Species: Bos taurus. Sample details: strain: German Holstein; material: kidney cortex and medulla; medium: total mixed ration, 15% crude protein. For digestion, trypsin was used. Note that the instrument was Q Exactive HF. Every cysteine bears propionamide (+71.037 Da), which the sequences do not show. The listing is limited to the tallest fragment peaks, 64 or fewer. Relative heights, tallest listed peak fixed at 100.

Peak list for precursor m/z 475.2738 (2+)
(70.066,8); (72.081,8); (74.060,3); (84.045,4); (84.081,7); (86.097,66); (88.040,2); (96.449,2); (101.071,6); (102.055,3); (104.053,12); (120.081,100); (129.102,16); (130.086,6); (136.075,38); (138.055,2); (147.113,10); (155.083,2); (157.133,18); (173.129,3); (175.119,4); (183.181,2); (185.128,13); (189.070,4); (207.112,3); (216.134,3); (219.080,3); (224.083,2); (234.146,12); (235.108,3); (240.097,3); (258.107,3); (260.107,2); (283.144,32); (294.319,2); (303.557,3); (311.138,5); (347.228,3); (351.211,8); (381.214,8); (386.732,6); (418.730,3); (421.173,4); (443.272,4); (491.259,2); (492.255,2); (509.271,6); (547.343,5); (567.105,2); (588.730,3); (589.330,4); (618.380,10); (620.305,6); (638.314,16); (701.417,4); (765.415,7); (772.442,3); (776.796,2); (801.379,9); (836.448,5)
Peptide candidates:
1. IAM[+15.9949]ASLLSK (99%)
Explained intensity: 39%
Bond coverage: 7 of 8
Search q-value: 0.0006
Source protein: Solute carrier family 12 member 1 (SLC12A1, A0AAA9RWL3)
Position in protein: 957-965
Peak labels:
ion	m/z
Imm-L/I	86.10
a_2	157.13
y_1-H2O	129.10
b_2	185.13
y_2	234.15
Imm-M	104.05
y_6	618.38
y_1	147.11
y_7	765.42
Imm-K-NH3	84.08
y_1-NH3	130.09
y_8-CH4SO^2	386.73
y_8	836.45
y_5	547.34
prec-CH4SO^2	443.27
y_7-CH4SO	701.42
y_3	347.23
y_2-H2O	216.13
y_8^2	418.73
Looks chimeric with: FYEQFSK/2 at m/z 474.73, with b_2 311.14, y_3 381.21, y_4 509.27, y_5 638.31, y_6 801.38